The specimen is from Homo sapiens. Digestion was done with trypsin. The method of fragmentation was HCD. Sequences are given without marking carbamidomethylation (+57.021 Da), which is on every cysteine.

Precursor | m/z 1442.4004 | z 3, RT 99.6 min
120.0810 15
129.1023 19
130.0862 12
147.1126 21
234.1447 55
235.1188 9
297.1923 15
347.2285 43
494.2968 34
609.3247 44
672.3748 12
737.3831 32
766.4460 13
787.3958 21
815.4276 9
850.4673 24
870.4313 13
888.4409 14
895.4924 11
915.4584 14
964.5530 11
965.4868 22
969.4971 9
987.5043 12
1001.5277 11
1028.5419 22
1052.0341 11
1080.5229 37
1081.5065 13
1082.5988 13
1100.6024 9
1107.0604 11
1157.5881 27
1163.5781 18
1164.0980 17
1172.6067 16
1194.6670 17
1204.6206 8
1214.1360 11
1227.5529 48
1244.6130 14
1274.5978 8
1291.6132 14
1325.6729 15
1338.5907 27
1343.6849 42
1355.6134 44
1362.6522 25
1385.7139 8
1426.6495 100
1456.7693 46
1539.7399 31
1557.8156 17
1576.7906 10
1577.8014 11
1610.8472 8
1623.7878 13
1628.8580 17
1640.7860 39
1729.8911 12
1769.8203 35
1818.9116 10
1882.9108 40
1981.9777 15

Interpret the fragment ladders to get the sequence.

Charge 3+ and m/z 1442.4004 put the neutral mass of the precursor at 4324.179 Da.

y series, C-terminal end first, starting from the mass of water plus a proton (19.018):
y1 147.1126: +128.0948 = K
y2 234.1447: +87.0321 = S
y3 347.2285: +113.0838 = L/I
y4 494.2968: +147.0683 = F
y5 609.3247: +115.0279 = D
y6 737.3831: +128.0584 = Q
y7 850.4673: +113.0842 = L/I
y8 965.4868: +115.0195 = D
y9 1080.5229: +115.0361 = D
y10 1227.5529: +147.0300 = M(+15.99)
y11 1355.6134: +128.0605 = Q
y12 1426.6495: +71.0361 = A
y13 1539.7399: +113.0904 = L/I
y14 1640.7860: +101.0461 = T
y15 1769.8203: +129.0343 = E
y16 1882.9108: +113.0905 = L/I
y17 1981.9777: +99.0669 = V
How far from the last y ion to MH+? 2343.21 = an unread stretch

b series (read from the N-terminus; start 1.007, a proton):
b? 672.3748: +671.3675 = an unread stretch
b? 787.3958: +115.0210 = D
b? 915.4584: +128.0626 = Q
b? 1028.5419: +113.0835 = L/I
b? 1157.5881: +129.0462 = E
b? 1244.6130: +87.0249 = S
b? 1343.6849: +99.0719 = V
b? 1456.7693: +113.0844 = L/I
b? 1557.8156: +101.0463 = T
b? 1628.8580: +71.0424 = A
b? 1729.8911: +101.0331 = T

Between the cleavages of b 1729.8911 and y 1981.9777, by the precursor mass: 614.33 = an unread stretch

These steps get as far as [671.3675 Da]DQLESVLTAT[614.33 Da]VLETLAQM(ox)DDLQDFLSK, leaving the gaps open. Mass does not tell L from I, so L stands for either.

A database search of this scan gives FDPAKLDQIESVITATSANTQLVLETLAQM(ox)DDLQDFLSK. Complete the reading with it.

671.3675 Da is FDPAKL, whose residues add up to 671.364.
614.33 Da is SANTQL, whose residues add up to 614.302.
Its calculated mass is 4324.167 Da, and the precursor gives 4324.179.

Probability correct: 0.99
Annotated peaks: 120.08 Imm-F; 129.10 y1-H2O+; 130.09 y1-NH3+; 147.11 y1+; 234.14 y2+; 297.19 internal PAK; 347.23 y3+; 494.30 y4+; 609.32 y5+; 672.37 b6+; 737.38 y6+; 787.40 b7+; 850.47 y7+; 915.46 b8+; 965.49 y8+; 1028.54 b9+; 1052.03 b20++; 1080.52 y9+; 1107.06 b21-H2O++; 1157.59 b10+; 1164.10 b22-NH3++; 1172.61 b22++; 1227.55 y10+; 1244.61 b11+; 1291.61 y11-CH4SO+; 1325.67 b12-H2O+; 1338.59 y11-NH3+; 1343.68 b12+; 1355.61 y11+; 1362.65 y12-CH4SO+; 1426.65 y12+; 1456.77 b13+; 1539.74 y13+; 1557.82 b14+; 1576.79 y14-CH4SO+; 1577.80 y14-CH4SO+ 13C; 1610.85 b15-H2O+; 1628.86 b15+; 1640.79 y14+; 1729.89 b16+; 1769.82 y15+; 1818.91 y33-NH3++; 1882.91 y16+; 1981.98 y17+